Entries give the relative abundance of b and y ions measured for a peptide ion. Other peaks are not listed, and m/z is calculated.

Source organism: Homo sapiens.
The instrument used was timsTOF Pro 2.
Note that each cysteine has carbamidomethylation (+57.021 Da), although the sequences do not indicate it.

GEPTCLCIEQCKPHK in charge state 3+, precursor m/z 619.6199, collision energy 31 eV
381.224 / 452 "y3"
399.208 / 552 "y6^2+"
509.319 / 81 "y4"
545.202 / 40 "b5"
600.287 / 89 "y9^2+"
656.829 / 351 "y10^2+"
669.350 / 262 "y5"
736.844 / 851 "y11^2+"
787.368 / 1000 "y12^2+"
797.409 / 379 "y6"
835.894 / 500 "y13^2+"
926.451 / 492 "y7"
1039.535 / 262 "y8"
1199.566 / 286 "y9"

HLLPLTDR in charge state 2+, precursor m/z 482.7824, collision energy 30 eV
251.150 / 165 "b2"
290.146 / 451 "y2"
364.234 / 60 "b3"
504.278 / 254 "y4"
601.330 / 661 "y5"
714.414 / 1000 "y6"
827.499 / 604 "y7"

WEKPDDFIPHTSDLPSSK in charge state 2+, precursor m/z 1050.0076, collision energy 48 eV
316.129 / 594 "b2"
418.230 / 586 "y4"
444.224 / 336 "b3"
531.314 / 922 "y5"
541.277 / 469 "b4"
733.373 / 781 "y7"
771.331 / 523 "b6"
834.420 / 617 "y8"
1031.483 / 70 "b8"
1068.532 / 1000 "y10"
1568.702 / 281 "b13"

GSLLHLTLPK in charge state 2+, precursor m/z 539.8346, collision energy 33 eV
244.166 / 702 "y2"
357.250 / 570 "y3"
458.297 / 1000 "y4"
508.288 / 816 "b5"
571.381 / 763 "y5"
621.372 / 412 "b6"
708.440 / 886 "y6"
722.420 / 869 "b7"
821.524 / 421 "y7"
835.504 / 211 "b8"

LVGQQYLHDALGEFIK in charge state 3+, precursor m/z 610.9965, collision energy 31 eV
407.265 / 579 "y3"
515.272 / 572 "y9^2+"
536.308 / 500 "y4"
563.288 / 881 "b10^2+"
653.346 / 493 "y11^2+"
706.413 / 592 "y6"
717.375 / 500 "y12^2+"
777.451 / 421 "y7"
809.915 / 862 "y14^2+"
859.449 / 1000 "y15^2+"
892.477 / 533 "y8"
1029.536 / 480 "y9"
1125.569 / 684 "b10"
1142.620 / 434 "y10"
1305.684 / 796 "y11"
1424.717 / 559 "b13"

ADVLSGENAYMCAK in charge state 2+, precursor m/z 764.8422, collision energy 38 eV
286.140 / 349 "b3"
378.181 / 651 "y3"
486.256 / 984 "b5"
509.221 / 675 "y4"
672.284 / 1000 "y5"
672.320 / 484 "b7"
743.321 / 563 "y6"
857.364 / 595 "y7"
857.400 / 611 "b9"
986.407 / 643 "y8"
1043.428 / 857 "y9"
1130.460 / 992 "y10"
1243.545 / 508 "y11"

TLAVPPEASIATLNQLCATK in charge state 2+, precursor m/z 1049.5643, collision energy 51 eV
286.176 / 750 "b3"
385.245 / 872 "b4"
479.228 / 652 "y4"
592.312 / 542 "y5"
834.414 / 530 "y7"
1050.583 / 1000 "b11"
1319.699 / 701 "y12"